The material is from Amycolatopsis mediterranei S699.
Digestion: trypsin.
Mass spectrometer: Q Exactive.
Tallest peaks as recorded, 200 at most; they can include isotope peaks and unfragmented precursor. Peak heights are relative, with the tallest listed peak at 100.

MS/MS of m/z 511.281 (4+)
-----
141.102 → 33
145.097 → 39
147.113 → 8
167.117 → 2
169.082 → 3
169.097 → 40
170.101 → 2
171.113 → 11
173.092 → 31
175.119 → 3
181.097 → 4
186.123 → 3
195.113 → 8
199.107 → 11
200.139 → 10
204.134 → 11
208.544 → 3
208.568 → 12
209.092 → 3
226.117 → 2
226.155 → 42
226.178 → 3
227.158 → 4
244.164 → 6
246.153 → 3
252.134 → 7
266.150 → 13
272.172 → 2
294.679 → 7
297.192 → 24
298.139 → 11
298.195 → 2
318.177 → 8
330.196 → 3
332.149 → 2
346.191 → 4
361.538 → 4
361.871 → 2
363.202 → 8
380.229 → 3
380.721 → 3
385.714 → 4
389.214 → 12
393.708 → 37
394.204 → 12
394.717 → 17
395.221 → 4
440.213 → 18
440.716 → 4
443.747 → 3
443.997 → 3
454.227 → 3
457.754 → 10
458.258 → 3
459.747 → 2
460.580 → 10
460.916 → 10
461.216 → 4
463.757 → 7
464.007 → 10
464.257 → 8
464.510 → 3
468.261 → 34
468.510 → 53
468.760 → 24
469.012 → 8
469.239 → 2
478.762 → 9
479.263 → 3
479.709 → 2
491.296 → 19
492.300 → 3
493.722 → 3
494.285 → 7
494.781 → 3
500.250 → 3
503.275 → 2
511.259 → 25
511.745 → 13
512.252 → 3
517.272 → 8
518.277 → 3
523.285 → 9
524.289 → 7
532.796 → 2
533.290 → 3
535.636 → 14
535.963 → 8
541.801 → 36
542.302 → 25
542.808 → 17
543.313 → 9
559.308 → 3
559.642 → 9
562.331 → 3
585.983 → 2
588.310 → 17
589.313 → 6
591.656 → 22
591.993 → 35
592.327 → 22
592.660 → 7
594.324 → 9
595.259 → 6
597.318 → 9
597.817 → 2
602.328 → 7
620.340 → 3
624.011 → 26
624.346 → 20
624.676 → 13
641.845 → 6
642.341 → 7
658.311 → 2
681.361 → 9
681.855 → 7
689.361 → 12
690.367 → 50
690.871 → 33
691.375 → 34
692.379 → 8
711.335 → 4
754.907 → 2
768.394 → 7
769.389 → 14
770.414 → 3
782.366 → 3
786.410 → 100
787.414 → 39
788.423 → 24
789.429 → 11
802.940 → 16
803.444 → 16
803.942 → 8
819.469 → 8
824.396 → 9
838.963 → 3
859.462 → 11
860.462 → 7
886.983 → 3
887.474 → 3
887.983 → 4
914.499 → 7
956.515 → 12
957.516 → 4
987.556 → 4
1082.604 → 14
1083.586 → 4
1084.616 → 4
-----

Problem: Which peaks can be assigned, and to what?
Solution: y1 (147.11), y2 (204.13), y3 (318.18), y4 (389.21), y4 2+ (195.11), y5 (517.27), y6 (588.31), y7 (689.36), y8 (786.41), y8 2+ (393.71), y9 (914.50), y9 2+ (457.75), y11 (1082.60), y11 2+ (541.80), y11 3+ (361.54), y13 2+ (641.85), y14 2+ (690.37), y14 3+ (460.58), y15 3+ (503.28), y16 2+ (802.94), y17 3+ (559.31), y18 2+ (886.98), y18 3+ (591.66), y18 4+ (444.00), y19 3+ (624.01), y19 4+ (468.26), b2 (173.09), b8 2+ (380.72), y2-H2O (186.12), y5-NH3 (500.25), y8-H2O (768.39), y8-NH3 (769.39), y11-H2O 2+ (532.80), y11-NH3 2+ (533.29), y12-H2O 2+ (597.32), y14-H2O 2+ (681.36), b3-H2O (252.13), b13-NH3 2+ (620.34), b16-NH3 2+ (754.91), a2 (145.10), internal PA-CO (141.10), internal PA (169.10), internal TP-CO (171.11), internal TP-H2O (181.10), internal TP (199.11), internal AK (200.14), internal PK (226.16), internal PPA (266.15), internal APK (297.19), internal PAE (298.14), internal PPAP (363.20), internal PTAQA (469.24), internal PPAPK (491.30), internal PKPAE (523.29), internal PAPKPA (562.33), internal PAEPAK (594.32), internal PA isotope (170.10), internal PK isotope (227.16), internal APK isotope (298.20), y11 3+ isotope (361.87), y9 2+ isotope (458.26), y14 3+ isotope (460.92), y19 4+ isotope (468.51), y19 4+ 2nd isotope (468.76), y19 4+ 3rd isotope (469.01), internal PPAPK isotope (492.30), y5 isotope (518.28), y11 2+ isotope (542.30), y11 2+ 2nd isotope (542.81), y11 2+ 3rd isotope (543.31), y6 isotope (589.31), y18 3+ isotope (591.99), y18 3+ 2nd isotope (592.33), y18 3+ 3rd isotope (592.66), y12-H2O 2+ isotope (597.82), y19 3+ isotope (624.35), y19 3+ 2nd isotope (624.68), y13 2+ isotope (642.34), y14 2+ isotope (690.87), y14 2+ 2nd isotope (691.38), y8 isotope (787.41), y8 2nd isotope (788.42), y8 3rd isotope (789.43), y16 2+ isotope (803.44), y16 2+ 2nd isotope (803.94)

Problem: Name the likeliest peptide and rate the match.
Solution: ATPPAPKPAEPAKPTAQANGK (confidence 0.99)